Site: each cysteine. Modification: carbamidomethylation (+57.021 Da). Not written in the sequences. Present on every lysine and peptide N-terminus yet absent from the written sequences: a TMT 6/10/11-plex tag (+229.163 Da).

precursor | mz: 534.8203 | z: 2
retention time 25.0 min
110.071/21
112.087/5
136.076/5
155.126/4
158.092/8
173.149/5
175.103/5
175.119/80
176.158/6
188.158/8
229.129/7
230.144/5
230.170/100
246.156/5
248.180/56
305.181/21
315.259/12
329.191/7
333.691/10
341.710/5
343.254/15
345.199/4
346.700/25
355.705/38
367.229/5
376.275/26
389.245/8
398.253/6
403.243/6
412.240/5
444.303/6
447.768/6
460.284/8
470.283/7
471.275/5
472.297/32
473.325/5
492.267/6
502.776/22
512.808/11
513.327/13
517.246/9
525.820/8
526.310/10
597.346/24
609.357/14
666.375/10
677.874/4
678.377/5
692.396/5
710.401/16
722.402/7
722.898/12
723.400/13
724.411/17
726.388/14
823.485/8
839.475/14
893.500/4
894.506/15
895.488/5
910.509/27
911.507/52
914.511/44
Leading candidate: LEHTLAR
Chance of being right: 0.98
Modified residues: only the fixed ones
Chemical formula: C44[13C]4H82N13[15N]O13
Calculated monoisotopic mass: 1067.6290 Da
Mass error: -2.8 ppm
Explained intensity: 49%
Measured neutral mass: 1067.626 Da
Residues the ladder does not order: none
Explained peaks:
ion	m/z
whole tag	230.170
y1	175.119
b4^2+	355.705
b2	472.297
b4-H2O^2+	346.700
y5	597.346
H immonium	110.071
b4	710.401
b1	343.254
y6	726.388
b3	609.357
a1	315.259
precursor-NH3^2+	526.310
precursor-H2O^2+	525.820
y4	460.284
y1-NH3	158.092
b5	823.485
y2-NH3	229.129
b6^2+	447.768
b5-H2O^2+	403.243
a2	444.303
y2	246.156
b4-H2O	692.396
R-NH3 immonium	112.087

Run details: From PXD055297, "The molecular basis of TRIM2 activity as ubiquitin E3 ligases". Species in the dataset: Homo sapiens and Mus musculus. Experimental condition: method: TMT isobaric labelling, high pH reversed-phase fractionation, nanoLC-MS/MS DDA; fraction: fraction 10. The proteins were cleaved with trypsin. The technique used to fragment the peptides was HCD.